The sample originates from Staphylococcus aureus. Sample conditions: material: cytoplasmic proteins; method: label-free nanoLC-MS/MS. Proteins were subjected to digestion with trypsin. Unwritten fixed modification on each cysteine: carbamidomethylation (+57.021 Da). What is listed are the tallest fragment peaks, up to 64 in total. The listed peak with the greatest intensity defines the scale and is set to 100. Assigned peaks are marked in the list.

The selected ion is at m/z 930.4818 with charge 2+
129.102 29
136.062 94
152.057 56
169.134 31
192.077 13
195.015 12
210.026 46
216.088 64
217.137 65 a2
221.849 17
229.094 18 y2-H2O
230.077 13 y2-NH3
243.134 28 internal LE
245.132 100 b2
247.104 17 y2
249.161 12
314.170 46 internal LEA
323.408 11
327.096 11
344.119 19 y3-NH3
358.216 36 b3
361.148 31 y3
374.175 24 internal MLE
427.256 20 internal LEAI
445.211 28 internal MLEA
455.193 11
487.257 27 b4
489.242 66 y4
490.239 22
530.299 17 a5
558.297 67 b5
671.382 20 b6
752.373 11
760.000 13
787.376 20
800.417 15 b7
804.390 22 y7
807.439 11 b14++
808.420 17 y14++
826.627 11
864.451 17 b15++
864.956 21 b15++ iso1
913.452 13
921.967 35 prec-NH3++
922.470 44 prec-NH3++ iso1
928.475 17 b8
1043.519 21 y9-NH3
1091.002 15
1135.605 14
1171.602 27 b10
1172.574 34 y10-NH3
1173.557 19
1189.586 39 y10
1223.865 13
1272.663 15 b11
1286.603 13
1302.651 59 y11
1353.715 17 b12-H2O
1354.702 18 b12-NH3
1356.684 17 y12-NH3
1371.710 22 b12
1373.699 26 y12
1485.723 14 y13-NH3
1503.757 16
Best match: LMLEAIEQKDTVKNNN
Reliability: very strong, 99%
Mods: none
Formula: C78H134N22O28S
Precursor error: +1.7 ppm
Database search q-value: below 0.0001
Protein match: Uncharacterized epimerase/dehydratase SAV0553 (SAV0553, Q99W56)
Taxon: Staphylococcus aureus
Measured neutral mass: 1858.949 Da
Residues whose order the peaks leave open: L1-M2